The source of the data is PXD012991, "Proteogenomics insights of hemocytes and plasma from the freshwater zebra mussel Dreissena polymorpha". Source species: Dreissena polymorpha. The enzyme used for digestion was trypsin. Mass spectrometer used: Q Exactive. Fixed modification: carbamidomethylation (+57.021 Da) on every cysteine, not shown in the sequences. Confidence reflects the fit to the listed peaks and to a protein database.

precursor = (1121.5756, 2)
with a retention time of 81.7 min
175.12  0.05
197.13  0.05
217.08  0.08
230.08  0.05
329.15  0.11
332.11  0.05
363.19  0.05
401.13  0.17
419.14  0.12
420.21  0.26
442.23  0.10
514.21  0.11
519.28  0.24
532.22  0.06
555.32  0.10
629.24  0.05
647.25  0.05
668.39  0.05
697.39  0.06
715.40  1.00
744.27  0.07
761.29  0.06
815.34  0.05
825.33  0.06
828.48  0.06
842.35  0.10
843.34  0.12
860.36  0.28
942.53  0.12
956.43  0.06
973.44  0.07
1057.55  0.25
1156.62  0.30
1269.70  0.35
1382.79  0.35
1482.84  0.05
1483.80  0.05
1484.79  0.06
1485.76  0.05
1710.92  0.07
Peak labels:
- 197.13: PV internal
- 217.08: b2
- 230.08: DN internal
- 329.15: DNV internal
- 332.11: b3
- 363.19: y3
- 401.13: b4-H2O
- 419.14: b4
- 420.21: y4
- 442.23: IDNV internal
- 514.21: b5-H2O
- 519.28: y5
- 532.22: b5
- 629.24: b6-H2O
- 647.25: b6
- 697.39: y7-H2O
- 715.40: y7
- 744.27: b7-NH3
- 761.29: b7
- 828.48: y8
- 842.35: b8-H2O
- 843.34: b8-NH3
- 860.36: b8
- 942.53: y9
- 956.43: b9-NH3
- 973.44: b9
- 1057.55: y10
- 1156.62: y11
- 1269.70: y12
- 1382.79: y13
- 1710.92: y16
Best hit: DTDSIDNVIIVDNIPVVGSEK, probability 0.99
PTMs: none; Formula: C96H160N24O37; Error: -0.4 ppm; Matched intensity: 90%; Bonds covered: 16 of 20; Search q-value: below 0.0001; Source protein: Eukaryotic translation initiation factor 3 subunit B (DPMN_035275, A0A9D4M701); Position in protein: 60-80; Protein's organism: Dreissena polymorpha; Neutral mass: 2241.137 Da; Stretches of unproven order: D1-T2, P15-V16, S19-K21